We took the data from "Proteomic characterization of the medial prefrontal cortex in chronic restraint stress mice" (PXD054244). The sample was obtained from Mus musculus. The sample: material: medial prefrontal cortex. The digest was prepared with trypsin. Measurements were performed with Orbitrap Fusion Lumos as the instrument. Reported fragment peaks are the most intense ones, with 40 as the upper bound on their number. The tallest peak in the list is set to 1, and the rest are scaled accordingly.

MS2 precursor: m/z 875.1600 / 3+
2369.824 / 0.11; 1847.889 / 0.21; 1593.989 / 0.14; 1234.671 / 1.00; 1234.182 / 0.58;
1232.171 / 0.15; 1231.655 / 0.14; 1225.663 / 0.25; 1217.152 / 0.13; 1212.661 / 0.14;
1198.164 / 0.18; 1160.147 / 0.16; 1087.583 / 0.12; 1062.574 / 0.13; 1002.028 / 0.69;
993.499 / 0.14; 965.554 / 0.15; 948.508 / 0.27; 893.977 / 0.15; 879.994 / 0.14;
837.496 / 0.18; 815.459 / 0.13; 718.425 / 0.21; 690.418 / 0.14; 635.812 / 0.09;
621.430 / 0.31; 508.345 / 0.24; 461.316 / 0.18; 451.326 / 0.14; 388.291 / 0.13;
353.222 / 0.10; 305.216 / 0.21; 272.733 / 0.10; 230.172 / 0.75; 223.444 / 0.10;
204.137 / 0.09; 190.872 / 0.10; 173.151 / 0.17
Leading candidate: [+304.2071]-RQETENK[+304.2071]YETDLGK[+304.2071] (prob. 99%)
Modified residues: a TMTpro tag on the N-terminus, a TMTpro tag on K7 and a TMTpro tag on K14
Chemical formula: C95[13C]21H190N24[15N]6O37
Error: +5.6 ppm
Share of listed intensity explained: 36%
Bonds covered: 8 of 13
Source protein: SH3 and multiple ankyrin repeat domains protein 2 (Shank2, Q80Z38)
Location: 900-913
Organism: Mus musculus
Residues the ladder does not order: Q2-E3, T4-E5, K7-E9, T10-D11
Fragment ions: 305.216: cleaved tag, 451.326: y1, 461.316: b1, 508.345: y2, 621.430: y3, 690.418: a3, 718.425: b3, 837.496: y5, 893.977: b9++, 948.508: b5, 993.499: b11-NH3++, 1002.028: b11++, 1062.574: b6